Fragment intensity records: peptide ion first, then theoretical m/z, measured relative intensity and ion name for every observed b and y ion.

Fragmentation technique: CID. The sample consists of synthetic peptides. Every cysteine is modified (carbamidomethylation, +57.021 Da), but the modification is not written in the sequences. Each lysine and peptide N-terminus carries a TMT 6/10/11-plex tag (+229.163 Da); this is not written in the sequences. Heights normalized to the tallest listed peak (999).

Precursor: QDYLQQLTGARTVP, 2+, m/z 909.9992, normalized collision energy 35
358.2288 150 b1
472.2878 120 y4
473.2557 959 b2
543.3250 40 y5
592.3433 20 y11++
600.3464 190 y6
636.3190 400 b3
673.8750 10 y12++
701.3940 290 y7
731.3884 10 y13++
749.4031 400 b4
752.4095 20 b11++
802.9333 10 b12++
814.4781 270 y8
852.4675 20 b13++
877.4617 480 b5
942.5367 310 y9
1005.5203 410 b6
1070.5953 370 y10
1118.6044 270 b7
1183.6793 310 y11
1219.6520 130 b8
1276.6735 60 b9
1346.7427 999 y12
1347.7106 609 b10
1461.7697 340 y13
1503.8118 20 b11

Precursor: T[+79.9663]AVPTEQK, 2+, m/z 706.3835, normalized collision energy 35
376.2757 50 y1
411.1842 90 b1
416.2423 30 y5++
482.2213 50 b2
501.2951 70 y7++
504.3343 100 y2
581.2897 450 b3
633.3769 30 y3
734.4246 10 y4
831.4774 999 y5
908.4328 30 b6
930.5458 110 y6
1001.5829 220 y7
1036.4913 20 b7

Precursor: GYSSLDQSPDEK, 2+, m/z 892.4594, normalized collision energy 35
376.2757 180 y1
450.2550 140 b2
505.3183 819 y2
580.8035 40 y8++
620.3453 210 y3
749.3671 200 y11++
804.4301 10 y5
852.4301 30 b6
980.4886 50 b7
1164.5735 200 b9
1279.6003 999 b10
1334.6637 60 y10
1408.6429 170 b11

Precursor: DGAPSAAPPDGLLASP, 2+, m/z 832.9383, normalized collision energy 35
345.1971 24 b1
473.2557 117 b3
557.3293 12 y6
657.3405 12 b5
728.3776 106 b6
769.4091 59 y8
799.4147 999 b7
866.4618 435 y9
896.4675 12 b8
937.4989 59 y10
1108.5472 24 b10
1192.6208 59 y13
1278.6527 59 b12
1391.7368 59 b13
1462.7739 71 b14